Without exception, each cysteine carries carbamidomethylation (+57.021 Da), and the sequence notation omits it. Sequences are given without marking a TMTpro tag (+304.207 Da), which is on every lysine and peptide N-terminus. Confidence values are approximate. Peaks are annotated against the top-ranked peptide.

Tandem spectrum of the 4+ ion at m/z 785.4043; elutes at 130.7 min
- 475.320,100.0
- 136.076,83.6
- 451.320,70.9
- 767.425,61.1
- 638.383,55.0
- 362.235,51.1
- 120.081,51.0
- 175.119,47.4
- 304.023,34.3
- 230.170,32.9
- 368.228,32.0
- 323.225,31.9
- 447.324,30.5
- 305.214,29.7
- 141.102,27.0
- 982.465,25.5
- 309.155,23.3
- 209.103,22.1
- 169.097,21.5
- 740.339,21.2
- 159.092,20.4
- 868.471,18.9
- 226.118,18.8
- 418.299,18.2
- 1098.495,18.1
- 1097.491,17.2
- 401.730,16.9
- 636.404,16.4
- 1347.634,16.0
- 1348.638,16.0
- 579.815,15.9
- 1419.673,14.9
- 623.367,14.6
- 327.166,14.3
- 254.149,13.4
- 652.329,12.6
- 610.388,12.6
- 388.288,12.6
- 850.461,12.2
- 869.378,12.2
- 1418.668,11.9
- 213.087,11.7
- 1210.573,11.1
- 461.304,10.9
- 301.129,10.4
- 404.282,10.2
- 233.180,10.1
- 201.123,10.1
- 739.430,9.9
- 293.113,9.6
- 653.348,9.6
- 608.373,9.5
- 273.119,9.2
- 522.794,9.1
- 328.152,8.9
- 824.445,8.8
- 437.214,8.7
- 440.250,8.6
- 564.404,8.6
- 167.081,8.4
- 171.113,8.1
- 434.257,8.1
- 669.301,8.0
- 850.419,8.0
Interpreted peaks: {"120.081": "F immonium", "136.076": "Y immonium", "141.102": "int(PA-CO)", "169.097": "int(PA)", "175.119": "y1", "209.103": "int(HA)", "226.118": "int(PAG)", "273.119": "y2-NH3", "293.113": "int(YE)", "301.129": "int(YH)", "305.214": "tag ion", "327.166": "int(TPAG)", "328.152": "int(ETP)", "362.235": "b1", "437.214": "int(AHLD)", "440.250": "int(PAGTI)", "447.324": "a2", "475.320": "b2", "610.388": "a3", "638.383": "b3", "669.301": "y5", "739.430": "a4", "740.339": "y6", "767.425": "b4", "850.461": "b5-H2O", "868.471": "b5", "869.378": "y7", "982.465": "y8", "1097.491": "y9", "1098.495": "y9 M+1", "1210.573": "y10", "1347.634": "y11", "1348.638": "y11 M+1", "1418.668": "y12", "1419.673": "y12 M+1"}
First choice: GIYETPAGTILYHAHLDIEAFTMDR
Certainty: very strong
Alternatives: none found
Modifications: only the fixed ones
Molecular formula: C136[13C]7H217N33[15N]2O42S
Calculated monoisotopic mass: 3137.5817 Da
Mass error: +2.0 ppm
Share of listed intensity explained: 64%
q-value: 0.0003
Protein match: Argininosuccinate synthase (Ass1, P09034)
Organism: Rattus norvegicus
Precursor neutral mass: 3137.588 Da

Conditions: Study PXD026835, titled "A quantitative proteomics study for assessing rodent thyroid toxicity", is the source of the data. The sample derives from Rattus norvegicus. Recorded for this sample: strain: Wistar (RjHan:WI), male; material: liver; fraction: 2. Peptides were generated by digestion with trypsin. Data were collected with HCD fragmentation on Q Exactive HF.